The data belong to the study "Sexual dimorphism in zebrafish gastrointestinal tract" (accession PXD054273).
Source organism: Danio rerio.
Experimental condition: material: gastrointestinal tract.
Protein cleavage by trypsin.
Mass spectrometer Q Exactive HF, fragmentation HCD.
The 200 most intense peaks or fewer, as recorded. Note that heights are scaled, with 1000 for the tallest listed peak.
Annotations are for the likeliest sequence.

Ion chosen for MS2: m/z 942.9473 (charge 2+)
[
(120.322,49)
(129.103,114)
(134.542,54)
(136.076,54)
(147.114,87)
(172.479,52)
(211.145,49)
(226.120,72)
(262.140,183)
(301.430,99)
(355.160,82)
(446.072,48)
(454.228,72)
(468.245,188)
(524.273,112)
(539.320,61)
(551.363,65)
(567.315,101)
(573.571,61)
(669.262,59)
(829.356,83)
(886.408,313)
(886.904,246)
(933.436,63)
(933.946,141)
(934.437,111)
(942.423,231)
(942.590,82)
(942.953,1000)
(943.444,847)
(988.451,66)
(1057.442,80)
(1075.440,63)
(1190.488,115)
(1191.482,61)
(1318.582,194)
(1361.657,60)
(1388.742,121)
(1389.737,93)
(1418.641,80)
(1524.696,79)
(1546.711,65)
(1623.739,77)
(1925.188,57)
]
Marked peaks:
  147.114 y1
  262.140 y2
  524.273 y4
  1190.488 y10
  1318.582 y11
  886.408 y15++
  211.145 b2
  468.245 b4
  567.315 b5
  1524.696 b13
  129.103 y1-H2O
  1057.442 y9-H2O
  539.320 a5
  933.946 precursor-H2O++
  942.953 precursor++
  226.120 int PQ
  355.160 int PQE
  454.228 int PQEV
  136.076 Y immonium
  886.904 y15++ isotope
  1191.482 y10 isotope
Assignment: LPQEVKDEYGSDYVDK [very high]
Mods: none
Error: +0.6 ppm
Intensity explained: 57%
Bond coverage: 9 of 15
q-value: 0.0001
Protein: Dehydrogenase/reductase SDR family member 9 (dhrs9, Q6PBR3)
Position in protein: 230-245
Species: Danio rerio
Observed mass: 1883.880 Da
Order taken from the database: Q3-E4, D7-D12